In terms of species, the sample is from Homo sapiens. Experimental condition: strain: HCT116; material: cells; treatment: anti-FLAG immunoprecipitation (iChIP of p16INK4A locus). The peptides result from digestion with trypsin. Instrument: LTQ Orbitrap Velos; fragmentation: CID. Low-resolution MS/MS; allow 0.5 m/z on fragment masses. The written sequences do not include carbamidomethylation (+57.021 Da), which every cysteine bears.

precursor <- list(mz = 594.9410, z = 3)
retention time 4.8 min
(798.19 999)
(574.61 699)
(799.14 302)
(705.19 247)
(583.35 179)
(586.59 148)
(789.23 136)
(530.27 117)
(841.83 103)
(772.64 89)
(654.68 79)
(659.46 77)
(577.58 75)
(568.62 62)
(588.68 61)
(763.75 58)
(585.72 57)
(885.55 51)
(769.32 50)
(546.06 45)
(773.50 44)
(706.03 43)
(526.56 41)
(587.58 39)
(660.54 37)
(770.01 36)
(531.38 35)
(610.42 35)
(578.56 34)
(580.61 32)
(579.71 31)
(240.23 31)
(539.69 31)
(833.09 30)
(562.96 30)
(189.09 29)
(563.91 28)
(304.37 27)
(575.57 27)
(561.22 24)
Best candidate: TSGETTQTHTEPTGDSK(+6)
Est. probability: 99%
Chemical formula: C64[13C]6H113N21O33
Theoretical neutral mass: 1781.8011 Da
Intensity explained: 38%
Cleavages seen: 6 of 16
Taxon: Homo sapiens
Residues the ladder does not order: E4-Q7, T8-E11, P12-D15, S16-K17
Fragment annotation: {"798.19": "y15^2+", "705.19": "b7 or y13^2+", "841.83": "y16^2+", "772.64": "b15^2+", "769.32": "y14^2+", "610.42": "y6", "240.23": "y2", "539.69": "y10^2+", "189.09": "b2"}